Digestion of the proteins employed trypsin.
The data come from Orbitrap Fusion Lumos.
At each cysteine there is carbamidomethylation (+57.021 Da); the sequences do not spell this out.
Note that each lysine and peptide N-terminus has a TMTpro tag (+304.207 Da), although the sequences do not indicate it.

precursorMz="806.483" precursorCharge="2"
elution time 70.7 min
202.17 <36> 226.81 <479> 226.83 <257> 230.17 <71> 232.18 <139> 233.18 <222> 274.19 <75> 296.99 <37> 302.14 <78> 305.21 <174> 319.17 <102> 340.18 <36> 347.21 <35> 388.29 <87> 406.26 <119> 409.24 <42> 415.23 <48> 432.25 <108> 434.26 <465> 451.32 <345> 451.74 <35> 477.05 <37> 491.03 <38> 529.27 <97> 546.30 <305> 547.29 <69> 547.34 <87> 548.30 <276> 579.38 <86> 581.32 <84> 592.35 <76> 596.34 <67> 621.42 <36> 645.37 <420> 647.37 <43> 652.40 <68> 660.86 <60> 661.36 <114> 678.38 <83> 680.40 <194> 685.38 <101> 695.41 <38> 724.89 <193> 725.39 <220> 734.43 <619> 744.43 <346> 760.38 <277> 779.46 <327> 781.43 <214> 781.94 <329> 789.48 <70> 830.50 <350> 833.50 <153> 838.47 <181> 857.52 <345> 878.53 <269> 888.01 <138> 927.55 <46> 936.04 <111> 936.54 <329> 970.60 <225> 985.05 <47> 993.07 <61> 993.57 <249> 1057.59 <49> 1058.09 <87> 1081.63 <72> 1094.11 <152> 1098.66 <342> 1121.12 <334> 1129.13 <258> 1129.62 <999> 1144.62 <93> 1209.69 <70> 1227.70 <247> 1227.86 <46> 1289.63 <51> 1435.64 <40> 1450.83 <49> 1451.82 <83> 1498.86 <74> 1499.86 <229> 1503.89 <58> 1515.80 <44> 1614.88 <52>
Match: EFVVVPGEK, probability 98%
Calculated mass: 1610.9529 Da
Share of listed intensity explained: 20%
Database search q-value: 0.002
Neutral mass: 1610.951 Da
Residues the ladder does not order: P6-E8
Peak identities: 734.43 is y4+; 434.26 is b1+; 451.32 is y1+; 779.46 is b4+; 878.53 is b5+; 680.40 is b3+; 305.21 is intact tag; 833.50 is y5+; 406.26 is a1+; 581.32 is b2+; 652.40 is a3+
Another precursor seems to contribute: ENPDKEQLLVVNLSGR (3+, m/z 807.13): 319.17 is y3+; 432.25 is y4+; 546.30 is y5+; 548.30 is b2+; 645.37 is y6+; 744.43 is y7+; 760.38 is b4+; 857.52 is y8+; 970.60 is y9+; 1098.66 is y10+; 1227.70 is y11+